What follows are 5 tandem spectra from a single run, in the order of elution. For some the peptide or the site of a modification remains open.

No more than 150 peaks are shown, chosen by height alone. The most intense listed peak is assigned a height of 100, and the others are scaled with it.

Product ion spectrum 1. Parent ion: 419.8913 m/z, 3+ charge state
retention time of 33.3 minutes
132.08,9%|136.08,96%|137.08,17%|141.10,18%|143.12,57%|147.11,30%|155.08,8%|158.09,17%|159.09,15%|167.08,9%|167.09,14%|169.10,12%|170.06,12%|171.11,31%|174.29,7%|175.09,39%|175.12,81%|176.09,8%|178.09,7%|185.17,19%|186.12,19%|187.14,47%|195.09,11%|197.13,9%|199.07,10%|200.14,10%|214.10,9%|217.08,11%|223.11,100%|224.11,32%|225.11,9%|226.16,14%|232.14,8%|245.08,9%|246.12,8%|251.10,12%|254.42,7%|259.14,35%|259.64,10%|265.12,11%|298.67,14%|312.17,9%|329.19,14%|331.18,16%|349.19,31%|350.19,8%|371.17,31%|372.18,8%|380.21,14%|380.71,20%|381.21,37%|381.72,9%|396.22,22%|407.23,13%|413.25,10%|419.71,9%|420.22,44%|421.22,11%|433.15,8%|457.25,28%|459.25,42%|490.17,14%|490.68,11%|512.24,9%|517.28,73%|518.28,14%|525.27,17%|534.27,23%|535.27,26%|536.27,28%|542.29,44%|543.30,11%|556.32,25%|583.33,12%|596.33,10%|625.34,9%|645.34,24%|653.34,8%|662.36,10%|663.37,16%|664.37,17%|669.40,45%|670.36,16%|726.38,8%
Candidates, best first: {"KGLNEAGAPAW[Oxidation]K": "75%"}
Identified fragments:
* 147.11 = y1
* 349.19 = y2
* 517.28 = y4
* 259.14 = y4(2+)
* 645.34 = y6
* 186.12 = b2
* 413.25 = b4
* 542.29 = b5
* 331.18 = y2-18
* 169.10 = b2-17
* 141.10 = b3-18(2+)
* 396.22 = b4-17
* 525.27 = b5-17
* 371.17 = internal PAW[Oxidation]
* 159.09 = immonium W
* 259.64 = y4(2+) M+1
* 350.19 = y2 M+1
* 372.18 = internal PAW[Oxidation] M+1
* 518.28 = y4 M+1
* 543.30 = b5 M+1

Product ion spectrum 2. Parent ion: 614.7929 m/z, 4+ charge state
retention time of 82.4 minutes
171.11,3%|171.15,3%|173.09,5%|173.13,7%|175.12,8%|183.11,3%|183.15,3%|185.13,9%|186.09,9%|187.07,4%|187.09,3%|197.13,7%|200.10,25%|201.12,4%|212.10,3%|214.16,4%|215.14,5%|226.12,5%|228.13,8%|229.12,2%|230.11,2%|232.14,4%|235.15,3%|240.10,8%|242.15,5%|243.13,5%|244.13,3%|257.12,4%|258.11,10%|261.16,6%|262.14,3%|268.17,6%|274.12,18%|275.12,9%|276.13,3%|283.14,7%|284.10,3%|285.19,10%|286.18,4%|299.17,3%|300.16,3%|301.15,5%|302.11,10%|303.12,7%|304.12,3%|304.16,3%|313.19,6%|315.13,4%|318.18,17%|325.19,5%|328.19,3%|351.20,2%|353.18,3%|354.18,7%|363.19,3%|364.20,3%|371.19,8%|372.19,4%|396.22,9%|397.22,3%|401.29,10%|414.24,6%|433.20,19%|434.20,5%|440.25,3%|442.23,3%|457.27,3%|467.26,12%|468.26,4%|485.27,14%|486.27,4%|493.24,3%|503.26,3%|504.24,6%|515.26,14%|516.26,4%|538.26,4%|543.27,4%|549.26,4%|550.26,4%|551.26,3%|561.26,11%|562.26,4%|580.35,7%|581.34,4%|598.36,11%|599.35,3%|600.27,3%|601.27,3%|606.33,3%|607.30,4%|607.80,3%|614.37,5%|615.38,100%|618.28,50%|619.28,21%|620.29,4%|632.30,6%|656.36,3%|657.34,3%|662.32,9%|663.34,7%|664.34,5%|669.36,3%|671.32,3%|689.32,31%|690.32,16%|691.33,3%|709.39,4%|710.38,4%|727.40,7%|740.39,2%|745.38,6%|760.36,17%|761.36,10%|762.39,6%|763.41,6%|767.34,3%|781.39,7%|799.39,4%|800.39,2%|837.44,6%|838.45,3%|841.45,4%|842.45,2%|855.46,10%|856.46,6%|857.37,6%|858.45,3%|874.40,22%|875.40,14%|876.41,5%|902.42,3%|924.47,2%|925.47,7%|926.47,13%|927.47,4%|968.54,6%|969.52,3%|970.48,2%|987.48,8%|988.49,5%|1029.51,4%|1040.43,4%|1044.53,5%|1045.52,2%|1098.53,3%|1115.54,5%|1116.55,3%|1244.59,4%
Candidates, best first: {"KALNETEDN[Deamidated]QVVEWHFPGEGR": "20%", "KALN[Deamidated]ETEDNQVVEWHFPGEGR": "20%", "KALNETEDNQ[Deamidated]VVEWHFPGEGR": "5%"}
Identified fragments (first sequence):
* 175.12 = y1
* 232.14 = y2
* 515.26 = y5
* 662.32 = y6
* 799.39 = y7
* 493.24 = y8(2+)
* 607.30 = y10(2+)
* 183.11 = b2-17
* 516.26 = y5 M+1
* 607.80 = y10(2+) M+1
* 800.39 = y7 M+1

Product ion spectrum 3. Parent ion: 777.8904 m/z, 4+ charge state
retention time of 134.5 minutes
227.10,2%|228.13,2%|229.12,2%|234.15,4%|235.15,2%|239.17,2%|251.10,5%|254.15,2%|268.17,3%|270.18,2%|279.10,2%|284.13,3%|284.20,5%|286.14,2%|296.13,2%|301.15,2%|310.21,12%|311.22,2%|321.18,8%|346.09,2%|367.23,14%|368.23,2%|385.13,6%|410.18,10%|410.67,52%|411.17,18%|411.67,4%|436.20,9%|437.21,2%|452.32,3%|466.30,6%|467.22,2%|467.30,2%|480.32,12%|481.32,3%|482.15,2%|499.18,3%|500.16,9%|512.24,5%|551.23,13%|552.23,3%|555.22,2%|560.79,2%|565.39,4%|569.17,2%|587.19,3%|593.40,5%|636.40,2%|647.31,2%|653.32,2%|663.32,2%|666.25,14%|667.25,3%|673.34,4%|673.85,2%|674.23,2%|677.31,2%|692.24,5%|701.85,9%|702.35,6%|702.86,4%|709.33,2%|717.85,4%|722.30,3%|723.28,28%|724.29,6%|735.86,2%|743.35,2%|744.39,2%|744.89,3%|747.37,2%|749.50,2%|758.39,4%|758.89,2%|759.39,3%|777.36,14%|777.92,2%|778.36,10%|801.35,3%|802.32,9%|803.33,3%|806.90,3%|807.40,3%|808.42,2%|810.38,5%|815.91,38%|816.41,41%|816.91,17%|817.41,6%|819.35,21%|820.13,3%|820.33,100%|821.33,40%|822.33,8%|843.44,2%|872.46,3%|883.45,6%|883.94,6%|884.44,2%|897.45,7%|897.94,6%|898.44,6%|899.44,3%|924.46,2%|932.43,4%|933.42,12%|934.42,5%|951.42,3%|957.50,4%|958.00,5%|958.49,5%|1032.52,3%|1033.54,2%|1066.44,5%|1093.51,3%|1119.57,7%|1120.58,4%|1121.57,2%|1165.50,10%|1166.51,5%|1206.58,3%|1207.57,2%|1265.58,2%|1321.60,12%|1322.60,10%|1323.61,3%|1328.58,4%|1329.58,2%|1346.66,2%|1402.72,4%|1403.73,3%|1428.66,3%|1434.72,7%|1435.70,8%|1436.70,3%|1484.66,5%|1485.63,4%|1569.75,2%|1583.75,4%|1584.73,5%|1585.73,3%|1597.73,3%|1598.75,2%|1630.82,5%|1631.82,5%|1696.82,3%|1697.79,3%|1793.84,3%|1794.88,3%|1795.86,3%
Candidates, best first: {"LGIPVIGVVDTNHSPEGIDYVIPGN[Deamidated]DDSSK": "98%"}
Identified fragments:
* 234.15 = y2
* 321.18 = y3
* 436.20 = y4
* 551.23 = y5
* 666.25 = y6
* 723.28 = y7
* 820.33 = y8
* 410.67 = y8(2+)
* 933.42 = y9
* 284.20 = b3
* 480.32 = b5
* 593.40 = b6
* 749.50 = b8
* 843.44 = b17(2+)
* 957.50 = b19(2+)
* 802.32 = y8-18
* 452.32 = a5
* 227.10 = internal PE
* 229.12 = internal ID
* 251.10 = internal DY-28
* 268.17 = internal GIP
* 270.18 = internal VIG
* 279.10 = internal DY
* 284.13 = internal PEG
* 286.14 = internal GID
* 310.21 = internal IPV
* 367.23 = internal GIPV
* 385.13 = internal PGN[Deamidated]D
* 466.30 = internal PVIGV
* 500.16 = internal PGN[Deamidated]DD
* 512.24 = internal PEGID
* 587.19 = internal PGN[Deamidated]DDS
* 311.22 = internal IPV M+1
* 368.23 = internal GIPV M+1
* 411.17 = y8(2+) M+1
* 411.67 = y8(2+) M+2
* 437.21 = y4 M+1
* 467.30 = internal PVIGV M+1
* 481.32 = b5 M+1
* 552.23 = y5 M+1
* 667.25 = y6 M+1
* 724.29 = y7 M+1
* 821.33 = y8 M+1
* 934.42 = y9 M+1
* 958.00 = b19(2+) M+1

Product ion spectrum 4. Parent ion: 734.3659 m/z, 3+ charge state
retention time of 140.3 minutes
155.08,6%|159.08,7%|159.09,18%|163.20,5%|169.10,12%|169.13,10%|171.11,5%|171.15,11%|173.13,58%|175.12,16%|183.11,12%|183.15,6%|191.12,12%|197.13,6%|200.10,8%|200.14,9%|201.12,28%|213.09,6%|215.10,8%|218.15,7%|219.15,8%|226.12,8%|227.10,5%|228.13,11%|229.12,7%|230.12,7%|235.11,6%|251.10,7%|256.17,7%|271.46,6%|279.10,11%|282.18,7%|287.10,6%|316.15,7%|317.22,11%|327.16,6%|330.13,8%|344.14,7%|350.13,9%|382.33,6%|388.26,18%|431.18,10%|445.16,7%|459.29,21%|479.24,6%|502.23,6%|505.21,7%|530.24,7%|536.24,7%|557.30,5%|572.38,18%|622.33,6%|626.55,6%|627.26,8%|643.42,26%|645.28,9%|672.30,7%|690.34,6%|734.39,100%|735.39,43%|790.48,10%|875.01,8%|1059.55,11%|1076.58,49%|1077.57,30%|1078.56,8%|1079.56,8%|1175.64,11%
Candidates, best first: {"SLDDVDYAFVN[Deamidated]GNFALAAGLK": "75%", "SLDDVDYAFVNGN[Deamidated]FALAAGLK": "10%"}
Identified fragments (first sequence):
* 317.22 = y3
* 388.26 = y4
* 459.29 = y5
* 572.38 = y6
* 643.42 = y7
* 790.48 = y8
* 1076.58 = y11
* 1175.64 = y12
* 201.12 = b2
* 316.15 = b3
* 431.18 = b4
* 530.24 = b5
* 645.28 = b6
* 1059.55 = y11-17
* 183.11 = b2-18
* 627.26 = b6-18
* 173.13 = a2
* 171.11 = internal GL
* 200.10 = internal AAG
* 215.10 = internal DV
* 229.12 = internal LD
* 235.11 = internal YA
* 251.10 = internal DY-28
* 256.17 = internal ALA
* 279.10 = internal DY
* 287.10 = internal N[Deamidated]GN
* 330.13 = internal DDV
* 350.13 = internal DYA
* 445.16 = internal DDVD
* 1077.57 = y11 M+1
* 1078.56 = y11 M+2

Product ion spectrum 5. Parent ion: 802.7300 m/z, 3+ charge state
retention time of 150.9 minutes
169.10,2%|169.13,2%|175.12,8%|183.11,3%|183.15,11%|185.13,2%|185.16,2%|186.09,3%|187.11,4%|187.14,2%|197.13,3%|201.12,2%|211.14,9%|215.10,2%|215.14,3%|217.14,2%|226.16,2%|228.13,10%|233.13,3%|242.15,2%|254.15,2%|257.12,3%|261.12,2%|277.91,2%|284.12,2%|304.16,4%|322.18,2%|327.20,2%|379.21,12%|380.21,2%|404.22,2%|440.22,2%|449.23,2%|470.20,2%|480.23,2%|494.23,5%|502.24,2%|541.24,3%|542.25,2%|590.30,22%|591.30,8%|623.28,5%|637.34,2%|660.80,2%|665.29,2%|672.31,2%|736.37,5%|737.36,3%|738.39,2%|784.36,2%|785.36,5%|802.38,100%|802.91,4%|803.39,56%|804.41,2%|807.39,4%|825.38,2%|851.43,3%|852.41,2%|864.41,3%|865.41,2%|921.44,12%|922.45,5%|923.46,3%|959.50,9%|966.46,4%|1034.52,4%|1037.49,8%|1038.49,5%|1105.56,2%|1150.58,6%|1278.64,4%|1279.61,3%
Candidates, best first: {"VGFMLPYTGTYAALGGAIEN[Deamidated]GFR": "99%"}
Identified fragments:
* 175.12 = y1
* 322.18 = y2
* 379.21 = y3
* 494.23 = y4
* 623.28 = y5
* 736.37 = y6
* 807.39 = y7
* 864.41 = y8
* 921.44 = y9
* 1034.52 = y10
* 1105.56 = y11
* 304.16 = b3
* 966.46 = b9
* 186.09 = internal GGA
* 228.13 = internal LGG
* 242.15 = internal ALG
* 737.36 = y6 M+1
* 865.41 = y8 M+1
* 922.45 = y9 M+1

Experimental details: Taxon: Cupriavidus metallidurans CH34. The sample: medium: Tris-buffered mineral salt medium with sodium gluconate. For digestion, trypsin was used. MS instrument: Orbitrap Exploris 480 | fragmentation: HCD.